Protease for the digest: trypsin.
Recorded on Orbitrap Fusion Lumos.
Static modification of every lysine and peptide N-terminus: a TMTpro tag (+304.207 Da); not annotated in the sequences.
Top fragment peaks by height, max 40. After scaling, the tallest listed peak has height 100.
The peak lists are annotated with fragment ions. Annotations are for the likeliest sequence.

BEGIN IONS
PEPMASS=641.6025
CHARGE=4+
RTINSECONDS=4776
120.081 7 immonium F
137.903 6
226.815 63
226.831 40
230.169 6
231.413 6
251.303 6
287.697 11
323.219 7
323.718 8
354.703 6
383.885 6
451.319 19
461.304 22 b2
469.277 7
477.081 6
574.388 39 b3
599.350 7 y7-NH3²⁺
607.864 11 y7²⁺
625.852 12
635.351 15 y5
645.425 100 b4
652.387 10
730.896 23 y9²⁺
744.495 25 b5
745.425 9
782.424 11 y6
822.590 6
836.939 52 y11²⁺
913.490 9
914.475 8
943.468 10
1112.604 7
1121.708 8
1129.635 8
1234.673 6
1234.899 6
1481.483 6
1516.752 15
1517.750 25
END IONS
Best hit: GVLAVM(ox)PDMDKFPYTVR (very high, 99%)
Chemical formula: C104[13C]14H189N23[15N]4O31S2 | Monoisotopic mass: 2562.3835 Da | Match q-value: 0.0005